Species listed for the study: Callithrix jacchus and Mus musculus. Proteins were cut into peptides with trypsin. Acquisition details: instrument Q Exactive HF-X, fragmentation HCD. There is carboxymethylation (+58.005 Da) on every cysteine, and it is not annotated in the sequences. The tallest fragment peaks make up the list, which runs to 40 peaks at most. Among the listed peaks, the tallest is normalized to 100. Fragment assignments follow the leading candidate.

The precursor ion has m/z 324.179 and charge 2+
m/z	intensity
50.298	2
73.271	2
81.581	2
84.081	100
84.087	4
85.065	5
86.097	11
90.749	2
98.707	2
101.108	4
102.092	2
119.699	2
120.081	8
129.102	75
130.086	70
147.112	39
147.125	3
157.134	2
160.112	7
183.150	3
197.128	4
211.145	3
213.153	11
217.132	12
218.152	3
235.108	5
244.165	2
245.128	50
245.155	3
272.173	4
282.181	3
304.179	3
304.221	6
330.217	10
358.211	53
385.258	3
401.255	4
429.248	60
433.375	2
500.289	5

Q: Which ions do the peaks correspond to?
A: 147.112: y1, 218.152: y2, 500.289: y6, 245.128: b2, 129.102: y1-H2O, 130.086: y1-NH3, 217.132: a2, 84.081: immonium K-NH3, 101.108: immonium K, 120.081: immonium F

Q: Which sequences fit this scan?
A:
#1 FPAGGAK, probability 90%

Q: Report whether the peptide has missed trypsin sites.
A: It has none.